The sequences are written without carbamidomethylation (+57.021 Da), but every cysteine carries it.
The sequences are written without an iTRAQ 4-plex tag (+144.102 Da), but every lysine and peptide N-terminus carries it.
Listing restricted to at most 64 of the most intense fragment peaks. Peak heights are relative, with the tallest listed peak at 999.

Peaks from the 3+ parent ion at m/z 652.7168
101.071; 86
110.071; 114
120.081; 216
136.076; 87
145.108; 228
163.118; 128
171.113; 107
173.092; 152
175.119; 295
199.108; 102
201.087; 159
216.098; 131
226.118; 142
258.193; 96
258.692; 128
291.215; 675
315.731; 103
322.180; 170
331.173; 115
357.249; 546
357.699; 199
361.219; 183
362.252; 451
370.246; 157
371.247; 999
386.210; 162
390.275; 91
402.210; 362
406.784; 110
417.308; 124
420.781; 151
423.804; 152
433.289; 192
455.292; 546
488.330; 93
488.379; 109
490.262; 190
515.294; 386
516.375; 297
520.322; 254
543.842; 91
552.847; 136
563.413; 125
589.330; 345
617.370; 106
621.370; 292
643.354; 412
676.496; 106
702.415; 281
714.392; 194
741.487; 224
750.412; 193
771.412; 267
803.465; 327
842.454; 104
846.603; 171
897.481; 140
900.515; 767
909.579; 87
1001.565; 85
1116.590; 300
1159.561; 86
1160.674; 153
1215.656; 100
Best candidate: KVPQVS[Formyl]TPTLVEVSR, likely / KVPQVST[Formyl]PTLVEVSR, long shot
The doubt is over which residue is modified.
Observed mass: 1955.129 Da
Assigned peaks under the best match: imm. Q (101.071) | intact tag (145.108) | y1+ (175.119) | b2++ (258.692) | y3+ (361.219) | b4++ (371.247) | b1+ (417.308) | b5++ (420.781) | a2+ (488.379) | y4+ (490.262) | b2+ (516.375) | y5+ (589.330) | y6+ (702.415) | b4+ (741.487) | y7+ (803.465) | y8+ (900.515) | y9+ (1001.565) | y10+ (1116.590) | y11+ (1215.656)

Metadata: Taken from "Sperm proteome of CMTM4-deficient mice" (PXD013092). The sample derives from Mus musculus. The sample: material: sperm; itraq mix: Cmtm4 knockout and wild type. The protease used was trypsin. Spectra from Q Exactive.